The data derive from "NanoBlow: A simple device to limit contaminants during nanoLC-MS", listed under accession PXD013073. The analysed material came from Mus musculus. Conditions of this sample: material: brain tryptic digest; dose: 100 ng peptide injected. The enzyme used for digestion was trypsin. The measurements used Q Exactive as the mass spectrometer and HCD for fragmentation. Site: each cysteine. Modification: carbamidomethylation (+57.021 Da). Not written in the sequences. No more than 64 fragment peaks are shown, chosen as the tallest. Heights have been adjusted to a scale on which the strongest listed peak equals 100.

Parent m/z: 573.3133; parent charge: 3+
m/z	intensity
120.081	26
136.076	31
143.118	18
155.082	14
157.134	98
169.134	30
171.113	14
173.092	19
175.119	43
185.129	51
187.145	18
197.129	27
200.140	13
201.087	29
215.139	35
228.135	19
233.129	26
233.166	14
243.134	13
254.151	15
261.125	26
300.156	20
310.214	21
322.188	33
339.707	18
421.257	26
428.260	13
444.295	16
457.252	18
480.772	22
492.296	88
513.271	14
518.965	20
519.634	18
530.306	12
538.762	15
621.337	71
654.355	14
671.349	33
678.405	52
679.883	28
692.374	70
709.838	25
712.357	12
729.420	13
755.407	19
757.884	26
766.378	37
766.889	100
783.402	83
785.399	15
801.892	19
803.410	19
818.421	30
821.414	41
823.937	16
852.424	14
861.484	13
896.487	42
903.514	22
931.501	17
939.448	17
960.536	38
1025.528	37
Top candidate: YPVGIEVGPQPHGVLR
Match probability: 90%
Chemical formula: C79H124N22O21
Calculated monoisotopic mass: 1716.9311 Da
Precursor error: -7.6 ppm
Share of listed intensity explained: 20%
Cleavages seen: 9 of 15
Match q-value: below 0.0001
Organism: Mus musculus
Measured neutral mass: 1716.918 Da
Order not fixed by the main ion series: G4-I5, E6-V7, P9-Q10, P11-H12, G13-L15
Peak assignments: 175.119 [y1+]; 444.295 [y4+]; 678.405 [y6+]; 339.707 [y6++]; 903.514 [y8+]; 960.536 [y9+]; 480.772 [y9++]; 679.883 [y13++]; 729.420 [y14++]; 518.965 [y15+++]; 261.125 [b2+]; 530.306 [b5+]; 233.129 [a2+]; 136.076 [immonium Y]